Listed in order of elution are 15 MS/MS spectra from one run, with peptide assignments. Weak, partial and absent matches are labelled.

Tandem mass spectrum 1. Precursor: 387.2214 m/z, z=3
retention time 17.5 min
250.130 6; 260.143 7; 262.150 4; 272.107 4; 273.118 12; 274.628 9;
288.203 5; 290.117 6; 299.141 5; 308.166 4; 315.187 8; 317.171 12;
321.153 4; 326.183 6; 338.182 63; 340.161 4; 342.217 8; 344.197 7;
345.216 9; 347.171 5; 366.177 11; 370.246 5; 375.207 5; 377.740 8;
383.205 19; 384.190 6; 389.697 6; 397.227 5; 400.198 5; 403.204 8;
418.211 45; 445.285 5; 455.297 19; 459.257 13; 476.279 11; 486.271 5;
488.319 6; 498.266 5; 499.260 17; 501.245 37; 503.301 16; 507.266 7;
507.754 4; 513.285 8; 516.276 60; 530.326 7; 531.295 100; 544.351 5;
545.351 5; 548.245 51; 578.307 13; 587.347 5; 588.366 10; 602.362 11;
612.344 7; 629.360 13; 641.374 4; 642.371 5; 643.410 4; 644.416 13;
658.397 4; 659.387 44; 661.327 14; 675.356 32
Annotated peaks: 345.216 [y3 +TKP] | 459.257 [y4 +N] | 516.276 [y5 +G] | 629.360 [y6 +L] | 315.187 [y6^2] | 260.143 [b2 +KM] | 347.171 [b3 +S] | 418.211 [b4 +A] | 531.295 [b5 +L] | 498.266 [y5-18] | 499.260 [y5-17] | 250.130 [y5-17^2] | 612.344 [y6-17] | 507.266 [y10-18^2] | 400.198 [b4-18] | 513.285 [b5-18] | 503.301 [a5] | 272.107 [int MSA-18] | 273.118 [int GNT] | 290.117 [int MSA] | 403.204 [int MSAL]
Sequence: KMSALLGNTKP
Match probability: 0.99
Mods: none
Monoisotopic mass: 1158.6431 Da
Taxon: Myxococcus xanthus
Observed mass: 1158.642 Da

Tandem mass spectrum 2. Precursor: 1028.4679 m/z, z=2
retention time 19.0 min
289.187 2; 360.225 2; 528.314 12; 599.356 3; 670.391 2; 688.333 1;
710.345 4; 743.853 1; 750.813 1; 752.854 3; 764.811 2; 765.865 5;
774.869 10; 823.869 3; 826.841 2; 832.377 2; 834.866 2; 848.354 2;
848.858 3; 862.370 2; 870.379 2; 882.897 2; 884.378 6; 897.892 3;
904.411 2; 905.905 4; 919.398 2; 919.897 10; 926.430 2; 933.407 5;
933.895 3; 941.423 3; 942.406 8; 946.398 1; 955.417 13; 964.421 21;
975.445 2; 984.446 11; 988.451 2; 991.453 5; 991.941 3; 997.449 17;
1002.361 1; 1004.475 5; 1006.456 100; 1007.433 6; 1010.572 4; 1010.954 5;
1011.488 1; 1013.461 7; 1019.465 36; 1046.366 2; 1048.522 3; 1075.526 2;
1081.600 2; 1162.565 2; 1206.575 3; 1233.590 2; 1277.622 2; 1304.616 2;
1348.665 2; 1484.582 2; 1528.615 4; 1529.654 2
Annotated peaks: none
Sequence: unidentified
Observed mass: 2054.921 Da

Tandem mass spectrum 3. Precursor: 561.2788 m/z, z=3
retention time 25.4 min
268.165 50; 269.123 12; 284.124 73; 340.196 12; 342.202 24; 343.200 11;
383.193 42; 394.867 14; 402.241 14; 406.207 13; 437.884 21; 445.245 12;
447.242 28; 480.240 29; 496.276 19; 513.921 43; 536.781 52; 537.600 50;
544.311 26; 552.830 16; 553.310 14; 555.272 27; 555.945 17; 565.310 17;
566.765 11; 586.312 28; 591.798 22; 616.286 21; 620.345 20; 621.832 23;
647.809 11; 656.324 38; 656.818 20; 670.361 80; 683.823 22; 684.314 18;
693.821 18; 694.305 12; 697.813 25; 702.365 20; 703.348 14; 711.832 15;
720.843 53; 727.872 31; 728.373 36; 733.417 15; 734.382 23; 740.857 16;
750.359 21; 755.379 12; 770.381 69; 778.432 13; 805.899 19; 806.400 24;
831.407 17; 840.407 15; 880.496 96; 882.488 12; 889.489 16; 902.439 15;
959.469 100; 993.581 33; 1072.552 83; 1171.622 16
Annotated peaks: 889.489 [y9] | 445.245 [y9^2] | 544.311 [y11^2 +VV] | 656.324 [y13^2 +E(+37.95)G] | 720.843 [y14^2 +E] | 770.381 [y15^2 +V] | 513.921 [y15^3] | 805.899 [y16^2 +A] | 537.600 [y16^3] | 647.809 [y13-17^2] | 711.832 [y14-18^2] | 555.272 [precursor-18^3] | 806.400 [y16^2 13C]
Sequence: AAVEEGVVPGGGVAYIR + a calcium ion in place of two protons (+37.947 Da) (site open)
Match probability: 0.35
Competing matches: something unlisted (prob. 0.65)
Observed mass: 1680.815 Da

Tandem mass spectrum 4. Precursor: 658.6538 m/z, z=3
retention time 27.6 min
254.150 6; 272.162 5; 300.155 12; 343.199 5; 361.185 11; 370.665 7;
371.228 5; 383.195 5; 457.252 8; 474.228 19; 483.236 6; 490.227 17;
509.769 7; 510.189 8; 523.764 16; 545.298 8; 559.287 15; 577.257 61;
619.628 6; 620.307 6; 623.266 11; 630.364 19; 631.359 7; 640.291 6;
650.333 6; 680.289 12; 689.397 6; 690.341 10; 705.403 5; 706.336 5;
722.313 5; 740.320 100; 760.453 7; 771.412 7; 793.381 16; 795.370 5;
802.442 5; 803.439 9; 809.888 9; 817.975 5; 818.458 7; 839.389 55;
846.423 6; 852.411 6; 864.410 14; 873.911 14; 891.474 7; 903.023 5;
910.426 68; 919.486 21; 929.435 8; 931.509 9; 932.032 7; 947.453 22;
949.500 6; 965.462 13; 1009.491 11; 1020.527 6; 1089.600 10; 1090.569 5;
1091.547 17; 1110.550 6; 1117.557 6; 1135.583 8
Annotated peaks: 361.185 [y3 +ADR] | 490.227 [y4 +E] | 577.257 [y5 +S] | 740.320 [y6 +Y] | 370.665 [y6^2] | 839.389 [y7 +V] | 910.426 [y8 +A] | 1009.491 [y9 +V] | 1110.550 [y10 +T] | 510.189 [b4] | 623.266 [b5 +L] | 680.289 [b6 +G] | 793.381 [b7 +I] | 864.410 [b8 +A] | 965.462 [b9 +T] | 483.236 [b9^2] | 1135.583 [b11 +VA] | 722.313 [y6-18] | 947.453 [b9-18] | 474.228 [b9-18^2] | 523.764 [b10-18^2] | 1117.557 [b11-18] | 559.287 [b11-18^2] | 690.341 [b13-18^2] | 254.150 [int ATV-18] | 272.162 [int ATV] | 300.155 [int ELG] | 343.199 [int GIAT] | 371.228 [int KEL]
Sequence: TC(+47.98)KELGIATVAVYSEADR
Match probability: 0.85
Competing matches: something unlisted (prob. 0.15)
Mods: trioxidation on C2
Monoisotopic mass: 1972.9412 Da
Taxon: Myxococcus xanthus
Observed mass: 1972.940 Da

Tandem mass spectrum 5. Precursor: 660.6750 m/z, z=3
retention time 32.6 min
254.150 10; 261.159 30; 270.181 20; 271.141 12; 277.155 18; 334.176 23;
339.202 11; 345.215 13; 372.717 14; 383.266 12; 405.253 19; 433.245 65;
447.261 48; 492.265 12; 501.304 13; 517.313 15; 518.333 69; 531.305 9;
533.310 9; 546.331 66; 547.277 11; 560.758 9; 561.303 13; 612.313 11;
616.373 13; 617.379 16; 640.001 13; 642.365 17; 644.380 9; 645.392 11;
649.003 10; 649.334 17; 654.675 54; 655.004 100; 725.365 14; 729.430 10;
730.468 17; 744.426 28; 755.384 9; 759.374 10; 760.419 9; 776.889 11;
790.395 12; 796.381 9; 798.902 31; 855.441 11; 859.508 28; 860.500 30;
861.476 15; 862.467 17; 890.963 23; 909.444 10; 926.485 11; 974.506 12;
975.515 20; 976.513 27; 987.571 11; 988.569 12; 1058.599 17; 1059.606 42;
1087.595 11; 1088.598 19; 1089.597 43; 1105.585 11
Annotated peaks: none
Sequence: not identified
Observed mass: 1979.003 Da

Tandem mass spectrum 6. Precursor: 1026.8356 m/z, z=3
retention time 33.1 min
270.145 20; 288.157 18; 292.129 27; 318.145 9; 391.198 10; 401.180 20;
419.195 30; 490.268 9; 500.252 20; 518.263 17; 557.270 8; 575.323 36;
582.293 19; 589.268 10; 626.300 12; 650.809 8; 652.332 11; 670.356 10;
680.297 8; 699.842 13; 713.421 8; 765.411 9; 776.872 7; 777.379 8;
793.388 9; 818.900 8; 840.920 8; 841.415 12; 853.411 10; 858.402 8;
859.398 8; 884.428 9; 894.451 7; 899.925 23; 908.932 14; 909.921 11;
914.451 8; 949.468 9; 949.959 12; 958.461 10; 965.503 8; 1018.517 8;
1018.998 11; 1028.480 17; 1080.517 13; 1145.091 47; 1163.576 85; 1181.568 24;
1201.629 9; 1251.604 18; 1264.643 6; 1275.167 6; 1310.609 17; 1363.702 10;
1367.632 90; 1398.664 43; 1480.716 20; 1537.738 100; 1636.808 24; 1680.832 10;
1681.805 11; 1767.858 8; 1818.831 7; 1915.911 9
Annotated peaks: 575.323 [y5] | 853.411 [y7 +YD] | 1163.576 [y10 +PNV] | 582.293 [y10^2] | 1363.702 [y12 +TV] | 1680.832 [y15 +PGY] | 840.920 [y15^2] | 914.451 [y16^2 +F] | 1251.604 [b13] | 626.300 [b13^2] | 1398.664 [b14 +F] | 699.842 [b14^2] | 776.872 [b16^2 +PG] | 858.402 [b17^2 +Y] | 908.932 [b18^2 +T] | 1915.911 [b19 +V] | 958.461 [b19^2] | 899.925 [b18-18^2] | 949.468 [b19-18^2] | 949.959 [b19-17^2] | 318.145 [int PGY] | 391.198 [int SGVF] | 419.195 [int PGYT] | 518.263 [int PGYTV] | 777.379 [b16^2 13C] | 841.415 [y15^2 13C]
Sequence: VPGGPN(+0.98)VRDDSGVFPGYTVPNVYDPMISK
Match probability: 0.65
Competing matches: something unlisted (prob. 0.35)
Observed mass: 3077.485 Da

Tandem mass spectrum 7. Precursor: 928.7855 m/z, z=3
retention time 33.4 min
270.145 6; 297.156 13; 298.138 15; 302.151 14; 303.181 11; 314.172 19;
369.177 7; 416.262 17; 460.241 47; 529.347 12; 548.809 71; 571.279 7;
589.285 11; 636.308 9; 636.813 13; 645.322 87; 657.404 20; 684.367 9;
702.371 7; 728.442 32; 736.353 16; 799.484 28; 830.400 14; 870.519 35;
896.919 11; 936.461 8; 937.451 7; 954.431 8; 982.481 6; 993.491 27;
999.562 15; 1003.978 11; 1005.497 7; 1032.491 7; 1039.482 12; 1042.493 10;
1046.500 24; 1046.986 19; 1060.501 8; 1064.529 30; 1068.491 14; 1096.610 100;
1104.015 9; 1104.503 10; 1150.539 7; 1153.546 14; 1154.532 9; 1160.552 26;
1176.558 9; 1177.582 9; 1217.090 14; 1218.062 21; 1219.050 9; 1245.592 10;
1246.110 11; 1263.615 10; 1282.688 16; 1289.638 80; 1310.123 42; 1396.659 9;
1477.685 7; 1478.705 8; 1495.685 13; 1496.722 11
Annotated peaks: 460.241 [y4] | 589.285 [y5 +E] | 736.353 [y6 +F] | 936.461 [y8 +SL] | 993.491 [y9 +G] | 1064.529 [y10 +A] | 1289.638 [y12 +PQ] | 645.322 [y12^2] | 636.813 [y12-17^2] | 954.431 [y18-17^2] | 302.151 [b3-18] | 684.367 [b7-18] | 1005.497 [b10-18] | 1477.685 [b15-18] | 270.145 [int PAT] | 297.156 [int PQA] | 369.177 [int N(+0.98)GVP]
Sequence: ATFPATLSAYNSN(+0.98)GVPQAGSLFEPDTK
Match probability: 0.75
Competing matches: ATFPATLSAYN(+0.98)SNGVPQAGSLFEPDTK (prob. 0.15)
Taxon: Myxococcus xanthus
Observed mass: 2783.335 Da

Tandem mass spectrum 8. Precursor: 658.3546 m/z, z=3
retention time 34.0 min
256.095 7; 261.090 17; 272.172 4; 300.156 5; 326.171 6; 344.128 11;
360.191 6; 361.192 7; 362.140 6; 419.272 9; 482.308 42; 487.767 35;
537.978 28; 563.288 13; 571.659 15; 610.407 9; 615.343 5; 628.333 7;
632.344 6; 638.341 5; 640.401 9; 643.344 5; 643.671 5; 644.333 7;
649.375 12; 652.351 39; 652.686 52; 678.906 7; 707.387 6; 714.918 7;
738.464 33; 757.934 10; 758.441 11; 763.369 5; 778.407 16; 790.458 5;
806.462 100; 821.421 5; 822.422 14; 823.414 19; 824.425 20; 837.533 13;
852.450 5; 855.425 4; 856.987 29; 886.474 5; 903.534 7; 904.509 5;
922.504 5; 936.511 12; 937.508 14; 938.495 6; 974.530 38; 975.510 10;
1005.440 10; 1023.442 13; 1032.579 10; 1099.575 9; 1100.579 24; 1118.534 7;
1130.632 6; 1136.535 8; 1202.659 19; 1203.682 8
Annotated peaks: 272.172 [y2 +PR] | 482.308 [y4 +PL] | 610.407 [y5 +K] | 738.464 [y7 +GA] | 837.533 [y8 +V] | 419.272 [y8^2] | 678.906 [y13^2] | 757.934 [y15^2 +SA] | 806.462 [y16^2 +P] | 537.978 [y16^3] | 856.987 [y17^2 +T] | 571.659 [y17^3] | 922.504 [y18^2 +M] | 615.343 [y18^3] | 261.090 [b2 +EM] | 362.140 [b3 +T] | 1023.442 [b10] | 1136.535 [b11 +I] | 344.128 [b3-18] | 1005.440 [b10-18] | 1118.534 [b11-18] | 652.351 [precursor-18^3] | 652.686 [precursor-17^3] | 758.441 [y15^2 13C]
Sequence: EMTPSAALAEIVGAKPLPR and a sodium ion in place of a proton (+21.982 Da), position not fixed by the fragments
Match probability: 0.90
Taxon: Myxococcus xanthus
Observed mass: 1972.042 Da

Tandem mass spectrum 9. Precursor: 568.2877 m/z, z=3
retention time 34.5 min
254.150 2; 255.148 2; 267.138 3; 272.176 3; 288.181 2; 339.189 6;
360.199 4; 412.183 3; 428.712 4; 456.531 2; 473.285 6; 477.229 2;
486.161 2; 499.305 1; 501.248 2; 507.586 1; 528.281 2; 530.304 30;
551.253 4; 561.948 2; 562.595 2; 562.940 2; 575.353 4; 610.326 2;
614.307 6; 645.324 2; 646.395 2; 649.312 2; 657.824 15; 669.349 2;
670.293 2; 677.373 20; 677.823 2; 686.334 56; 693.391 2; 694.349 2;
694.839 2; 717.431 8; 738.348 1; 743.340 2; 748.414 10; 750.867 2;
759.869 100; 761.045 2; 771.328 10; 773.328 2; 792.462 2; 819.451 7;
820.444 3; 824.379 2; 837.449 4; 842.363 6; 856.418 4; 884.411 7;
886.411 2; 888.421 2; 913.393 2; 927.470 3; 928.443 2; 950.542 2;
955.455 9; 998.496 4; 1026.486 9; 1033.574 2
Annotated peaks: 360.199 [y3 +NAR] | 473.285 [y4 +L] | 530.304 [y5 +G] | 677.373 [y6 +F] | 339.189 [y6^2] | 748.414 [y7 +A] | 819.451 [y8 +A] | 1033.574 [y10 +TI] | 614.307 [y12^2 +GD(+21.98)] | 657.824 [y13^2 +S] | 686.334 [y14^2 +G] | 759.869 [y15^2 +F] | 771.328 [b8] | 884.411 [b9 +I] | 955.455 [b10 +A] | 1026.486 [b11 +A] | 649.312 [y13-17^2] | 677.823 [y14-17^2] | 750.867 [y15-18^2] | 856.418 [a9] | 998.496 [a11]
Sequence: ALFGSGDTIAAFGLNAR with a sodium ion in place of a proton (+21.982 Da); the site is not settled
Match probability: 0.90
Taxon: Myxococcus xanthus
Observed mass: 1701.841 Da

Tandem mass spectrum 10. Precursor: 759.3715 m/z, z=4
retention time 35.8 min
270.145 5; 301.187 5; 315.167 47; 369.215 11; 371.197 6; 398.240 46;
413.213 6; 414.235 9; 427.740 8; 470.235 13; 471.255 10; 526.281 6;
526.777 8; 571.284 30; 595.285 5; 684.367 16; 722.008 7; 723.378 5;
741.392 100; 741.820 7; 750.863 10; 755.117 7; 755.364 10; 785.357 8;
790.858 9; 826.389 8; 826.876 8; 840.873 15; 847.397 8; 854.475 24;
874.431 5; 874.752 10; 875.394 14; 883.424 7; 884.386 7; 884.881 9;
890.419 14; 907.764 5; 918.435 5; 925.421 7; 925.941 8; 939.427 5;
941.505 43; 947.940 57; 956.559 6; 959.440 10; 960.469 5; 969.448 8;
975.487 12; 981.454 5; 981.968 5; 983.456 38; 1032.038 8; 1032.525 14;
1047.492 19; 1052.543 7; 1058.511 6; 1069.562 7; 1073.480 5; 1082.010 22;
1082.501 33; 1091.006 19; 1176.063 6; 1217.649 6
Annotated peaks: 413.213 [y3 +HEK] | 470.235 [y4 +G] | 571.284 [y5 +T] | 684.367 [y6 +L] | 741.392 [y7 +G] | 371.197 [y7^2] | 854.475 [y8 +L] | 427.740 [y8^2] | 941.505 [y9 +S] | 1069.562 [y10 +Q] | 1082.501 [y20^2] | 722.008 [y20^3] | 315.167 [b3 +SNL] | 414.235 [b4 +V] | 471.255 [b5 +G] | 723.378 [y7-18] | 1052.543 [y10-17] | 526.281 [y10-18^2] | 526.777 [y10-17^2] | 755.117 [precursor-17^4] | 755.364 [precursor-17^4 13C]
Sequence: SNLVGMGVLPLQFEAGQDAQSLGLTGHEK with a calcium ion in place of two protons (+37.947 Da) (unlocalised)
Match probability: 0.40
Competing matches: something unlisted (prob. 0.60)
Observed mass: 3033.457 Da

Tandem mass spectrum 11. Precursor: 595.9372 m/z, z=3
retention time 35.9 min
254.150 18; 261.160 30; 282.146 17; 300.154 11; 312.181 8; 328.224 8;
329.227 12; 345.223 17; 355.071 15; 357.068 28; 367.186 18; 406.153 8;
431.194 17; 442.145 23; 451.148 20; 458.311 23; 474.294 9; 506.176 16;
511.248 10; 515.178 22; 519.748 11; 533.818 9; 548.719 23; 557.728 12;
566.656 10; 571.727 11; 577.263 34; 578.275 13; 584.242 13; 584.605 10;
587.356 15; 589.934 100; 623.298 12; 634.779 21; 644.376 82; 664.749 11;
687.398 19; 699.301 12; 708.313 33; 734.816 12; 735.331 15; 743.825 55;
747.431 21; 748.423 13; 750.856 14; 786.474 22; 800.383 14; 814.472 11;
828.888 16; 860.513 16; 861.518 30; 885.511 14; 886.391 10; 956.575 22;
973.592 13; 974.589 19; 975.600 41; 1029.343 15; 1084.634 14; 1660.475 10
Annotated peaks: 345.223 [y3 +LGR] | 458.311 [y4 +L] | 587.356 [y5 +E] | 644.376 [y6 +G] | 814.472 [y8 +GL] | 885.511 [y9 +A] | 519.748 [y10^2 +D(+37.95)] | 577.263 [y11^2 +D] | 634.779 [y12^2 +D] | 708.313 [y13^2 +F] | 743.825 [y14^2 +A] | 800.383 [y15^2 +I] | 828.888 [y16^2 +G] | 300.154 [b3 +EGI] | 1029.343 [b10] | 699.301 [y13-18^2] | 734.816 [y14-18^2] | 282.146 [b3-18] | 589.934 [precursor-18^3]
Sequence: EGIAFDDDAGLGELLGR with a calcium ion in place of two protons (+37.947 Da) (unlocalised)
Match probability: 0.90
Taxon: Myxococcus xanthus
Observed mass: 1784.790 Da

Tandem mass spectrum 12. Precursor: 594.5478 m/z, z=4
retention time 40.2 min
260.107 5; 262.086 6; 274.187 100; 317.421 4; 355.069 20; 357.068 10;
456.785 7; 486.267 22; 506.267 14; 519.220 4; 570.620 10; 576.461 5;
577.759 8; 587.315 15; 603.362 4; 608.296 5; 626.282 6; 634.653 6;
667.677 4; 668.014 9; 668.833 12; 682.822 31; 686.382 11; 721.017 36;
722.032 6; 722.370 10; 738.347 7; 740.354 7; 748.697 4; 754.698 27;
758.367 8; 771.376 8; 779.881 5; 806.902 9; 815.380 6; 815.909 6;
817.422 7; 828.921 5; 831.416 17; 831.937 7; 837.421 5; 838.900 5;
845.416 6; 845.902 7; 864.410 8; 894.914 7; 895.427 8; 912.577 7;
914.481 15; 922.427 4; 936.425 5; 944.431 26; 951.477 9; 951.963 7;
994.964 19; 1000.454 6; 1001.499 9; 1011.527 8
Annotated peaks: 274.187 [y2 +VR] | 486.267 [y4 +PD] | 686.382 [y6 +VT] | 817.422 [y7 +M] | 914.481 [y8 +P] | 1011.527 [y9 +P] | 506.267 [y9^2] | 837.421 [y15^2] | 951.477 [y17^2 +ID] | 587.315 [b5]
Sequence: LTC(+57.02)VIDDISVPLPPMVTPDVR and a calcium ion in place of two protons (+37.947 Da), position not fixed by the fragments
Match probability: 0.40
Competing matches: something unlisted (prob. 0.60)
Observed mass: 2374.162 Da

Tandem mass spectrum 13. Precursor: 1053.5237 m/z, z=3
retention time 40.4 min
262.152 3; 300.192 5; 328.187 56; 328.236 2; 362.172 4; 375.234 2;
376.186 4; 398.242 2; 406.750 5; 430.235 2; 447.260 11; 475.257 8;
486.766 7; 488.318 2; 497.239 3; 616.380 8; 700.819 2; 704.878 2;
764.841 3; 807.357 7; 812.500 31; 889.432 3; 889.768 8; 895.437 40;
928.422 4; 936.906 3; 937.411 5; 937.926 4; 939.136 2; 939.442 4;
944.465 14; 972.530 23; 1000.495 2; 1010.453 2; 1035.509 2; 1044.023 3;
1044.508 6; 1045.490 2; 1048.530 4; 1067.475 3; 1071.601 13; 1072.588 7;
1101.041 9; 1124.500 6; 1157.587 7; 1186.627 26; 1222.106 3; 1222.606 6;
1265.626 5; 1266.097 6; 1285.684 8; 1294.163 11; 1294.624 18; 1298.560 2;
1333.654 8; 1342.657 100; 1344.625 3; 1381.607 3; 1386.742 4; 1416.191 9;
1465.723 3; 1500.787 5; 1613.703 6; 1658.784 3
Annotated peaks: none
Sequence: none found
Observed mass: 3157.549 Da

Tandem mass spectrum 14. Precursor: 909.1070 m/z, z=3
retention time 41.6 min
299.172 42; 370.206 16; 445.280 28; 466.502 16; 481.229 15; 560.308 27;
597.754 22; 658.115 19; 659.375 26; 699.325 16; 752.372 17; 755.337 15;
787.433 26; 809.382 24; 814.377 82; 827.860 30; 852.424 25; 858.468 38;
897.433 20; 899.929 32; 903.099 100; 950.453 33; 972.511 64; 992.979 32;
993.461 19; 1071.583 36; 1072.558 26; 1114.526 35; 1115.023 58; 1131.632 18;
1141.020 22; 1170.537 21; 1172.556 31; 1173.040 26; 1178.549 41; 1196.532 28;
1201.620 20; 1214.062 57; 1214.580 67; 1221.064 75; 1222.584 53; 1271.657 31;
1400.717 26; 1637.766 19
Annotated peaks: 445.280 [y4] | 560.308 [y5 +D] | 659.375 [y6 +V] | 787.433 [y7 +Q] | 858.468 [y8 +A] | 972.511 [y9 +N] | 1071.583 [y10 +V] | 1271.657 [y12 +AE] | 1400.717 [y13 +E] | 1114.526 [y20^2] | 1178.549 [y21^2 +Q] | 1214.062 [y22^2 +A] | 299.172 [b3 +QGL] | 370.206 [b4 +A] | 903.099 [precursor-18^3] | 1115.023 [y20^2 13C]
Sequence: QGLAQDDVFESIEAEVNAQVDQAVK and a sodium ion in place of a proton (+21.982 Da), position not fixed by the fragments
Match probability: 0.90
Taxon: Myxococcus xanthus
Observed mass: 2724.299 Da

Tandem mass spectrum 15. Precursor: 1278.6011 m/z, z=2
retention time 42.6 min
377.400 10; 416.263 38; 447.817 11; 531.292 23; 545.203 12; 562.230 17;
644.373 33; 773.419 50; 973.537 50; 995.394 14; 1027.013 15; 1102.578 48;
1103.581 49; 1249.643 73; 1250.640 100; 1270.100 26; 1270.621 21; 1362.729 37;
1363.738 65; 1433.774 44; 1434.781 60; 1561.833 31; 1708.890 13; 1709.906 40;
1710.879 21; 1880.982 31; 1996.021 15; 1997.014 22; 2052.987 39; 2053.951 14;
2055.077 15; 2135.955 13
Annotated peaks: 416.263 [y3 +QIR] | 531.292 [y4 +D] | 644.373 [y5 +L] | 773.419 [y6 +E] | 973.537 [y8 +SI] | 1102.578 [y9 +E] | 1249.643 [y10 +F] | 1362.729 [y11 +L] | 1433.774 [y12 +A] | 1561.833 [y13 +Q] | 1708.890 [y14 +F] | 562.230 [b6] | 995.394 [b10] | 545.203 [b6-17] | 1270.100 [precursor-17^2] | 1103.581 [y9 13C] | 1250.640 [y10 13C] | 1434.781 [y12 13C]
Sequence: GNEGFGN(+0.98)GNFQALFESIELDQIR
Match probability: 0.75
Competing matches: GNEGFGNGN(+0.98)FQALFESIELDQIR (prob. 0.05); GN(+0.98)EGFGNGNFQALFESIELDQIR (prob. 0.05)
Taxon: Myxococcus xanthus
Observed mass: 2555.188 Da

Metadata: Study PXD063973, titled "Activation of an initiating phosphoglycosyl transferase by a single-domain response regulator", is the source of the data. The sample analysed here came from Myxococcus xanthus DK 1622. Sample details: strain: DK1622 background; material: cells. Digest: trypsin. Mass spectrometer Orbitrap Exploris 480, fragmentation HCD.